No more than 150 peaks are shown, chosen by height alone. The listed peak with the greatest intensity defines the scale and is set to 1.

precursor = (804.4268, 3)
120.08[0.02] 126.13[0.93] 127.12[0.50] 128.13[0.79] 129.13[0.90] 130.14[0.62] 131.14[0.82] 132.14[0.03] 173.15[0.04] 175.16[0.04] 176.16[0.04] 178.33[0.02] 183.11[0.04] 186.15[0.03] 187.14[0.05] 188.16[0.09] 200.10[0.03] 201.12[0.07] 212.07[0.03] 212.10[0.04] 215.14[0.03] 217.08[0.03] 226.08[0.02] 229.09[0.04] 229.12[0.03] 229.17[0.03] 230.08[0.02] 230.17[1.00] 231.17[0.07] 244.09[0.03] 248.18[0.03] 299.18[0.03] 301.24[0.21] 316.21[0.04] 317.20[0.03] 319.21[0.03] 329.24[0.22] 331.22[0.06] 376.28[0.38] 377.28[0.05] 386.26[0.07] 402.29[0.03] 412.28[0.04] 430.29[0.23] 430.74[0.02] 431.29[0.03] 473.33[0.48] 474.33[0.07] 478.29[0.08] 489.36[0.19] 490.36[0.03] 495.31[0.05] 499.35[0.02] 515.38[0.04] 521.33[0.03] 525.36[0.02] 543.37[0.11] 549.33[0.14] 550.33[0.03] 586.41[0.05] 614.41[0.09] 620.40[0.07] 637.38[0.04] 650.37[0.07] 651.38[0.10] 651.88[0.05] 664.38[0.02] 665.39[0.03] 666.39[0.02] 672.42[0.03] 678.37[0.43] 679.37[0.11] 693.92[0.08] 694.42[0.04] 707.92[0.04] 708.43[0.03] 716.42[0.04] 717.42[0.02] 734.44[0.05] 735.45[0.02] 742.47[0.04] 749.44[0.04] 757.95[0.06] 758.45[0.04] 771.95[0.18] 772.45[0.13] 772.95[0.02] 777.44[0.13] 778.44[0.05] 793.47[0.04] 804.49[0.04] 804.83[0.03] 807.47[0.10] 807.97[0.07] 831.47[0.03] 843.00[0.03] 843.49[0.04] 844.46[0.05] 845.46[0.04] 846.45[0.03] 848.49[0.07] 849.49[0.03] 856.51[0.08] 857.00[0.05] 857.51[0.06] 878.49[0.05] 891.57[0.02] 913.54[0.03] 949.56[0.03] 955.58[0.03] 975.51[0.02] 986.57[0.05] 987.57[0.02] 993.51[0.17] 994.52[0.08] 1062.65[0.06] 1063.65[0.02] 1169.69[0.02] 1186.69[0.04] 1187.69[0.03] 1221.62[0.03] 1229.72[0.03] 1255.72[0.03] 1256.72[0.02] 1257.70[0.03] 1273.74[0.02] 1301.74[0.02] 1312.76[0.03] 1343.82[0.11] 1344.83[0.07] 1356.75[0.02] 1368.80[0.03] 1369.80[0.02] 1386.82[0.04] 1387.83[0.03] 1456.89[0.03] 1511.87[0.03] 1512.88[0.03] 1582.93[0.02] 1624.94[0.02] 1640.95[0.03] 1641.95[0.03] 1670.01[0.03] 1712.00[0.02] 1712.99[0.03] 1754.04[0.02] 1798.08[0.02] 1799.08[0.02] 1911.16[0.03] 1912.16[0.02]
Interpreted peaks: imm(F) at 120.08, reporter at 126.13, reporter at 127.12, reporter at 128.13, reporter at 129.13, reporter at 130.14, reporter at 131.14, reporter+i at 132.14, whole tag at 230.17, whole tag+i at 231.17, b1 at 331.22, y1 at 376.28, y1+i at 377.28, b2 at 478.29, y2 at 489.36, y2+i at 490.36, a3 at 521.33, b3 at 549.33, b3+i at 550.33, y3 at 620.40, a4 at 650.37, b4 at 678.37, b4+i at 679.37, y4 at 734.44, y4+i at 735.45, a5 at 749.44, b5 at 777.44, b5+i at 778.44, y5-NH3 at 831.47, y5 at 848.49, y5+i at 849.49, b6 at 878.49, b7-H2O at 975.51, b7 at 993.51, b7+i at 994.52, b9 at 1221.62
Best match: (tmt)-TFAEVTDLDNEVNNMLK(tmt) (firm)
PTMs: a TMT 6/10/11-plex tag on the N-terminus and a TMT 6/10/11-plex tag on K17
Mass error: +5.4 ppm
Bonds covered: 13 of 16
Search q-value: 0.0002
Species: Homo sapiens
Neutral mass: 2410.259 Da

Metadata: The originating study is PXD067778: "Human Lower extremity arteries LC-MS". Organism of origin: Homo sapiens. Sample conditions: material: lower extremity artery. Digestion: trypsin. Instrument used: TripleTOF 5600. Fragmentation used: HCD.